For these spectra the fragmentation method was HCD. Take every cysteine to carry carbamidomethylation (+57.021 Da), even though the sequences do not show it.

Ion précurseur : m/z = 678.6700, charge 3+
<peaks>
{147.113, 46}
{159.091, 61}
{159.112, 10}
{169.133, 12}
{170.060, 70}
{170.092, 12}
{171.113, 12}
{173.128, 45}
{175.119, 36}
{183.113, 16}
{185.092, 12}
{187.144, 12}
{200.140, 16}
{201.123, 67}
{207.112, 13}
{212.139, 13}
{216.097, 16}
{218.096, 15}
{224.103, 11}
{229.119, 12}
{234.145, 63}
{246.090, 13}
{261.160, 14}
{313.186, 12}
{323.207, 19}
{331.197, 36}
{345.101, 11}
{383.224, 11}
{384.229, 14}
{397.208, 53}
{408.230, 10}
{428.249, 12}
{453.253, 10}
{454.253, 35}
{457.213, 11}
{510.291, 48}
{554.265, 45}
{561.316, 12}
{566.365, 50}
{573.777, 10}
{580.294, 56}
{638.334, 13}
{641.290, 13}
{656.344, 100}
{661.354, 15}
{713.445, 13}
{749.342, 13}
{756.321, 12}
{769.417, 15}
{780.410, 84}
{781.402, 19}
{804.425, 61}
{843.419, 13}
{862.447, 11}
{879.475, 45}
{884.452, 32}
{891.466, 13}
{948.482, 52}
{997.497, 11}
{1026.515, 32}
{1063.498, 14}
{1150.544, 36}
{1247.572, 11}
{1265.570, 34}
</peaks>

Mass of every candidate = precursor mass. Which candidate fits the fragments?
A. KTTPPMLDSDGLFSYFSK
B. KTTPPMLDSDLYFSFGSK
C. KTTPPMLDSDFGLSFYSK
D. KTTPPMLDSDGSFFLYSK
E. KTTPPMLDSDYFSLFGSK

KTTPPMLDSDGSFFLYSK, choice D.

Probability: 99%
Identified fragments: 147.113 y1 | 234.145 y2 | 397.208 y3 | 510.291 y4 | 804.425 y6 | 891.466 y7 | 948.482 y8 | 1063.498 y9 | 1150.544 y10 | 1265.570 y11 | 331.197 b3 | 428.249 b4 | 656.344 b6 | 769.417 b7 | 884.452 b8 | 1247.572 y11-18 | 212.139 b2-18 | 313.186 b3-18 | 638.334 b6-18 | 408.230 internal FFL | 457.213 internal PMLD | 554.265 internal PPMLD